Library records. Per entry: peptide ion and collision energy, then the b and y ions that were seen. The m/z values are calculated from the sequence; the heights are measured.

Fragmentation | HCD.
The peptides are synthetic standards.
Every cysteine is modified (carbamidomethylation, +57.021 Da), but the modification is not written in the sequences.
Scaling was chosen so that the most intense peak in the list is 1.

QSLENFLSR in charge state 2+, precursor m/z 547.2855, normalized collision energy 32
175.12 <0.28> "y1"
216.10 <0.21> "b2"
262.15 <0.54> "y2"
329.18 <0.08> "b3"
375.24 <0.43> "y3"
383.20 <0.05> "y6²⁺"
439.74 <0.02> "y7²⁺"
458.22 <0.02> "b4"
522.30 <0.53> "y4"
636.35 <1.00> "y5"
765.39 <0.74> "y6"
832.42 <0.01> "b7"
878.47 <0.66> "y7"
965.51 <0.30> "y8"

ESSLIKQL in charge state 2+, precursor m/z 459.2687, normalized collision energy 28
132.10 <0.83> "y1"
217.08 <0.27> "b2"
260.16 <0.31> "y2"
304.11 <0.09> "b3"
388.26 <1.00> "y3"
501.34 <0.78> "y4"
614.42 <0.18> "y5"
658.38 <0.07> "b6"
701.46 <0.61> "y6"
786.44 <0.21> "b7"
788.49 <0.09> "y7"

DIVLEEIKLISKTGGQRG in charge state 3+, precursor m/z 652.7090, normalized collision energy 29
229.12 <0.60> "b2"
288.15 <0.02> "y6²⁺"
328.19 <0.41> "b3"
352.20 <0.02> "y7²⁺"
395.71 <0.05> "y8²⁺"
441.27 <0.06> "b4"
452.25 <0.03> "y9²⁺"
474.24 <0.14> "y5"
508.80 <0.05> "y10²⁺"
570.31 <0.03> "b5"
575.29 <0.27> "y6"
629.39 <0.16> "y12²⁺"
693.91 <0.29> "y13²⁺"
699.36 <0.05> "b6"
703.38 <0.06> "y7"
741.94 <0.02> "b13²⁺"
758.43 <0.70> "y14²⁺"
790.42 <0.18> "y8"
812.44 <0.02> "b7"
814.97 <1.00> "y15²⁺"
864.50 <0.75> "y16²⁺"
903.50 <0.08> "y9"
1016.58 <0.06> "y10"
1053.62 <0.05> "b9"
1144.68 <0.02> "y11"
1166.70 <0.02> "b10"

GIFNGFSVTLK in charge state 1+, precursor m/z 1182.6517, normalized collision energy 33
147.11 <0.16> "y1"
171.11 <0.04> "b2"
260.20 <0.18> "y2"
318.18 <0.08> "b3"
361.24 <0.58> "y3"
432.22 <0.12> "b4"
460.31 <0.45> "y4"
489.25 <0.28> "b5"
547.34 <1.00> "y5"
636.31 <0.15> "b6"
694.41 <0.24> "y6"
723.35 <0.14> "b7"
751.43 <0.56> "y7"
822.41 <0.08> "b8"
865.48 <0.31> "y8"
923.46 <0.18> "b9"
1012.55 <0.37> "y9"
1036.55 <0.08> "b10"